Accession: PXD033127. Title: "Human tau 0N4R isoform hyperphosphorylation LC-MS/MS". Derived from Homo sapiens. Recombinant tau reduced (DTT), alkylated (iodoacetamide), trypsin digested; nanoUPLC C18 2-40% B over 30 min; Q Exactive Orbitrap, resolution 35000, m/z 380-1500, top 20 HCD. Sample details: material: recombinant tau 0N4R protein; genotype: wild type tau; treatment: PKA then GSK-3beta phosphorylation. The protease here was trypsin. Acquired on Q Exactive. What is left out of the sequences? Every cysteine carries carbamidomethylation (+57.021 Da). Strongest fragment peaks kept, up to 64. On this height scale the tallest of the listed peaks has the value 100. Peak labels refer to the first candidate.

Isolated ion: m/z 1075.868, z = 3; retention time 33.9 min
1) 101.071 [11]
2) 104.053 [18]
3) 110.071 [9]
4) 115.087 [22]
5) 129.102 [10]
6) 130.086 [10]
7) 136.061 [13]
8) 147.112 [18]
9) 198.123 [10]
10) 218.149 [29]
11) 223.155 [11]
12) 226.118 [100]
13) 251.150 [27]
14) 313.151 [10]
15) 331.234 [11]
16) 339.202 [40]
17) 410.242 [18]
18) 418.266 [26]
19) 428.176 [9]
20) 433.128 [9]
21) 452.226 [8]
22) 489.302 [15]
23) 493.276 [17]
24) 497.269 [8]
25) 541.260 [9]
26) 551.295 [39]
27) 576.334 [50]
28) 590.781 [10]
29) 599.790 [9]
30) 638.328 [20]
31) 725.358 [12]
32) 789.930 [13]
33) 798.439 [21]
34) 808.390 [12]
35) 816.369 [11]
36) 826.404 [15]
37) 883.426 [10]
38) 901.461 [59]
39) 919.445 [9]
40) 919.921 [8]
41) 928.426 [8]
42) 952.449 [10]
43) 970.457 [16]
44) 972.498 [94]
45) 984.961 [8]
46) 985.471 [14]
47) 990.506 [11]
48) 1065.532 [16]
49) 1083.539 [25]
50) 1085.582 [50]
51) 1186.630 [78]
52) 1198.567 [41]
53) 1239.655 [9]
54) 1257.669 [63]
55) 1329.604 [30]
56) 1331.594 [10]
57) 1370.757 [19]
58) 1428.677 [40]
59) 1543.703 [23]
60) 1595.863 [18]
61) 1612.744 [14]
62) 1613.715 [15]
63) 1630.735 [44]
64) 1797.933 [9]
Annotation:
147.112 y1+ +K
218.149 y2+ +A
331.234 y3+ +L
418.266 y4+ +S
489.302 y5+ +A
576.334 y6+ +S
901.461 y9+ +DE[Dehydrated]V
972.498 y10+ +A
1085.582 y11+ +L
1186.630 y12+ +T
1257.669 y13+ +A
1370.757 y14+ +L
1595.863 y16+ +PQ
798.439 y16++
1797.933 y18+ +DS
251.150 b2+ +HL
452.226 b4+ +SN
551.295 b5+ +V
638.328 b6+ +S
725.358 b7+ +S
826.404 b8+ +T
883.426 b9+ +G
970.457 b10+ +S
1083.539 b11+ +I
1198.567 b12+ +D
599.790 b12++
1329.604 b13+ +M
1428.677 b14+ +V
1543.703 b15+ +D
1630.735 b16+ +S
928.426 b18++ +PQ
984.961 b19++ +L
129.102 y1-H2O+
130.086 y1-NH3+
1239.655 y13-H2O+
808.390 b8-H2O+
952.449 b10-H2O+
1065.532 b11-H2O+
590.781 b12-H2O++
1613.715 b16-NH3+
919.921 b18-NH3++
223.155 a2+
198.123 int(PQ-CO)
226.118 int(PQ)
313.151 int(SPQ)
339.202 int(PQL)
410.242 int(PQLA)
428.176 int(DSPQ)
101.071 immonium Q
104.053 immonium M
110.071 immonium H
985.471 b19++ iso1
Peptide call: HLSNVSSTGSIDMVDSPQLATLADE[Dehydrated]VSASLAK (confidence 0.45); HLSNVSSTGSIDMVDSPQLATLAD[Dehydrated]EVSASLAK (confidence 0.40)
These differ only in where the modification sits.
Protein match: Microtubule-associated protein tau (MAPT, P10636)
Residues: 724-755